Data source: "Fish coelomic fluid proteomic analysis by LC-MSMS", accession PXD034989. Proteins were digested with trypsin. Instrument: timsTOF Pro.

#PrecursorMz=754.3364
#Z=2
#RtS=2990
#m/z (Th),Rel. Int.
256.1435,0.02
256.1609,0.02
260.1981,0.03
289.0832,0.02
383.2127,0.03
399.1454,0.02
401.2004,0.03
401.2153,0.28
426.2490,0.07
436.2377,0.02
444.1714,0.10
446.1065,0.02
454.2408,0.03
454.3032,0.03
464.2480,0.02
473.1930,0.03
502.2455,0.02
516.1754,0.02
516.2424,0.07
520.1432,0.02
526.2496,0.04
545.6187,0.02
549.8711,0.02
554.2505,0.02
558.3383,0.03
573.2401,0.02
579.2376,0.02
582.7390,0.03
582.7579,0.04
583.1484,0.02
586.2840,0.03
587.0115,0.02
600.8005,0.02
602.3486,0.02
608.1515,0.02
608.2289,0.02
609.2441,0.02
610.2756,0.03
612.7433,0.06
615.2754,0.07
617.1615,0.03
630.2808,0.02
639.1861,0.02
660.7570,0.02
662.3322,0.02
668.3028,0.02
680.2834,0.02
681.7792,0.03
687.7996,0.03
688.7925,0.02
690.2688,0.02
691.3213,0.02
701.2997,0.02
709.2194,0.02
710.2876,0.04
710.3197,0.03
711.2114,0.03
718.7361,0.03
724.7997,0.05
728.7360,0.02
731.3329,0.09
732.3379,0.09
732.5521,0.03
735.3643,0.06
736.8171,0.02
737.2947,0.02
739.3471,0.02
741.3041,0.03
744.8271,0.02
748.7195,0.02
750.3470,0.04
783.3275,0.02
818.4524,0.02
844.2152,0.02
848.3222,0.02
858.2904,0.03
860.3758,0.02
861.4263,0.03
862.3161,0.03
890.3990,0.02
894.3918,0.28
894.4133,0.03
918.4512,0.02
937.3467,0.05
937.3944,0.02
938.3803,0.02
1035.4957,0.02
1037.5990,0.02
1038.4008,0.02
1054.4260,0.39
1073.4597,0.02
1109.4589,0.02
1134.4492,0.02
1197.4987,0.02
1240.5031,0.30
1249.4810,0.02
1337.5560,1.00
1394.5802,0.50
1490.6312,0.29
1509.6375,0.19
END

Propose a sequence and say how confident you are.
IGPWC(cam)YTNDPER
Estimated confidence: confident

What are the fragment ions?
y3 401.2153
a4 426.2490
b4-H2O 436.2377
int PWC(cam) 444.1714
b4 454.2408
y4 516.2424
y5 630.2808
y11-H2O²⁺ 688.7925
y6 731.3329
b7-H2O 860.3758
y7 894.3918
y8 1054.4260
y9 1240.5031
y10 1337.5560
y11 1394.5802

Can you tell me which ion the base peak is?
m/z 1337.5560 is labelled y10, which refers to the last 10 residues (PWCYTNDPER), charge 1+.